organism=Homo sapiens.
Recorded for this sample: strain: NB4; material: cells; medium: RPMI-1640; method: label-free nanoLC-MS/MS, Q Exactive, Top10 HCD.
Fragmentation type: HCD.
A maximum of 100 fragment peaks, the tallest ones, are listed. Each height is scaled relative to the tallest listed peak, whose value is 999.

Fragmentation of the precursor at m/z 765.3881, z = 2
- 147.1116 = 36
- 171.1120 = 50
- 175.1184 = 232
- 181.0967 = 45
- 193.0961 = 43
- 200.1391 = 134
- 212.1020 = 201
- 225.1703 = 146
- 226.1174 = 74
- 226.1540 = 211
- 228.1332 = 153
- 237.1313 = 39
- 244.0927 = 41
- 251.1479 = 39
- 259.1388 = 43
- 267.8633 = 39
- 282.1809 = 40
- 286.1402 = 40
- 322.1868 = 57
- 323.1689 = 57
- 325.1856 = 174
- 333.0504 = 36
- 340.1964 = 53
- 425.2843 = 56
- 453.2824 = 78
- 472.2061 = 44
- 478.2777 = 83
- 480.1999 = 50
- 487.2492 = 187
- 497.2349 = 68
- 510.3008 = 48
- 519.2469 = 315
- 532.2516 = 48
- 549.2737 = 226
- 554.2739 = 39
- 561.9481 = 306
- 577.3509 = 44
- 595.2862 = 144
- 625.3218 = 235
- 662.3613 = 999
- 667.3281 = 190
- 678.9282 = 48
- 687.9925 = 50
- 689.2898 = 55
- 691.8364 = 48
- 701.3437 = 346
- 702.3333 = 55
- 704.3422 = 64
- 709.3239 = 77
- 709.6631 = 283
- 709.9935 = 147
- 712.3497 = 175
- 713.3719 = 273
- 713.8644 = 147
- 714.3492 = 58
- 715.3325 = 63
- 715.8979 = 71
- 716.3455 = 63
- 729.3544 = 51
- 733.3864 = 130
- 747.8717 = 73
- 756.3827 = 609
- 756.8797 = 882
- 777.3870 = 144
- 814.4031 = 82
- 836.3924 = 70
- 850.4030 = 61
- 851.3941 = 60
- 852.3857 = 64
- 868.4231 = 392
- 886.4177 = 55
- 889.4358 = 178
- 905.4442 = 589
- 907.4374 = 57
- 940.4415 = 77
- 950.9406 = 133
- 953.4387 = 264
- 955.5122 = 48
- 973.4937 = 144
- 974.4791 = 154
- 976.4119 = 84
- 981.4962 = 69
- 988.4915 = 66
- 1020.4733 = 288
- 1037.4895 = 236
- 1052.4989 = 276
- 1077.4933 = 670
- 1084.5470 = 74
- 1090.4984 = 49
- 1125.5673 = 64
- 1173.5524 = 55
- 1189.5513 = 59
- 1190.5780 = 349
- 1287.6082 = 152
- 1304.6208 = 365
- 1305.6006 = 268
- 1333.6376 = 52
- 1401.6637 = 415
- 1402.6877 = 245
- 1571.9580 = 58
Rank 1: KPNLGN(+0.98)GADLPNYR, probability 99%
Calculated mass: 1528.7634 Da
Precursor error: -1.1 ppm
Bond coverage: 10 of 13
Species: Homo sapiens
Observed mass: 1528.762 Da
Order not shown by the fragments: G7-A8, P11-Y13
Peaks accounted for: 171.1120 int. LG, 175.1184 y1, 200.1391 int. NL-CO, 212.1020 int. PN, 226.1540 b2, 228.1332 int. NL, 244.0927 int. N(+0.98)GA, 286.1402 int. LGN(+0.98), 322.1868 b3-H2O, 323.1689 b3-NH3, 325.1856 int. PNL, 340.1964 b3, 425.2843 a4, 453.2824 b4, 497.2349 int. PNLGN(+0.98), 510.3008 b5, 532.2516 y4-NH3, 549.2737 y4, 625.3218 b6, 662.3613 y5, 701.3437 y13++, 756.3827 prec-H2O++, 756.8797 prec-NH3++, 777.3870 y6, 850.4030 b9-H2O, 851.3941 b9-NH3, 868.4231 b9, 905.4442 y8, 981.4962 b10, 1020.4733 y9, 1077.4933 y10, 1173.5524 y11-NH3, 1190.5780 y11, 1304.6208 y12, 1401.6637 y13